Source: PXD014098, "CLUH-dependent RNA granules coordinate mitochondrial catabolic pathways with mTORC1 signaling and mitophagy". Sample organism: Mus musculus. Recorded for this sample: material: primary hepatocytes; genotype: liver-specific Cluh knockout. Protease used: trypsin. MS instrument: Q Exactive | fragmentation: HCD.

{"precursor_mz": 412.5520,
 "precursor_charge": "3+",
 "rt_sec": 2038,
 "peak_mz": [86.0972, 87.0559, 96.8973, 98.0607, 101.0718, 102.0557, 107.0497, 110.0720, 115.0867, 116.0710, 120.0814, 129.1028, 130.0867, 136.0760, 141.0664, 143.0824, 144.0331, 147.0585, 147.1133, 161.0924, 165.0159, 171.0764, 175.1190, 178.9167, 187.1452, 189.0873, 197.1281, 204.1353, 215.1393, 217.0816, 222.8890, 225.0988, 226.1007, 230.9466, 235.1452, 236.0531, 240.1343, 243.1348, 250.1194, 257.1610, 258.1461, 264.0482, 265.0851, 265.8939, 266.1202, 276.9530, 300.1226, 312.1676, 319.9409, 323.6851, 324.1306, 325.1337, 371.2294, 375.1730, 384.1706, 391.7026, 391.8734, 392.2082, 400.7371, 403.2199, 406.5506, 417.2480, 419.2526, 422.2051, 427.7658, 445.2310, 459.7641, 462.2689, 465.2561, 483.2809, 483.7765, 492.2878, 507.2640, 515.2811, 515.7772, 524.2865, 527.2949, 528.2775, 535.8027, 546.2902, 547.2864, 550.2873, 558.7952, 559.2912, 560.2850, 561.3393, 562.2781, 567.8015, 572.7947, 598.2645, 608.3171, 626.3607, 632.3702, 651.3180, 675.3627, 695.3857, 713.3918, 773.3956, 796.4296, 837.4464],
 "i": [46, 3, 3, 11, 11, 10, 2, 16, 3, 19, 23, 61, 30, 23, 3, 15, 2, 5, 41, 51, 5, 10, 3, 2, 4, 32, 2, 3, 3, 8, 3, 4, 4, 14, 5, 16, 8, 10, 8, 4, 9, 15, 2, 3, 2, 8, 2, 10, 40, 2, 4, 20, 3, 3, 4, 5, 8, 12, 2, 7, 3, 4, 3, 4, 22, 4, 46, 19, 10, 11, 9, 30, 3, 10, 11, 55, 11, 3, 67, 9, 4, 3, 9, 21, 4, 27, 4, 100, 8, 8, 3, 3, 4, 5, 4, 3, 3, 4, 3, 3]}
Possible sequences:
1) TSELRLNM[+15.9949]QK 99%
Calculated monoisotopic mass: 1234.6340 Da
Error: +0.2 ppm
Matched intensity: 56%
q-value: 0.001
Taxon: Mus musculus
Fragment matches: 86.0972 is L/I immonium; 87.0559 is N immonium; 101.0718 is Q immonium; 102.0557 is E immonium; 129.1028 is y(1)-H2O+; 130.0867 is y(1)-NH3+; 147.1133 is y(1)+; 161.0924 is a(2)+; 171.0764 is b(2)-H2O+; 189.0873 is b(2)+; 257.1610 is y(2)-H2O+; 258.1461 is y(2)-NH3+; 300.1226 is b(3)-H2O+; 375.1730 is int(LNM[+15.9949]); 403.2199 is y(6)++; 406.5506 is precursor-H2O+++; 422.2051 is y(3)+; 427.7658 is y(7)-CH4SO++; 459.7641 is y(7)++; 492.2878 is y(8)-CH4SO++; 515.2811 is y(8)-H2O++; 515.7772 is y(8)-NH3++; 524.2865 is y(8)++; 535.8027 is y(9)-CH4SO++; 558.7952 is y(9)-H2O++; 559.2912 is y(9)-NH3++; 567.8015 is y(9)++; 796.4296 is b(7)-H2O+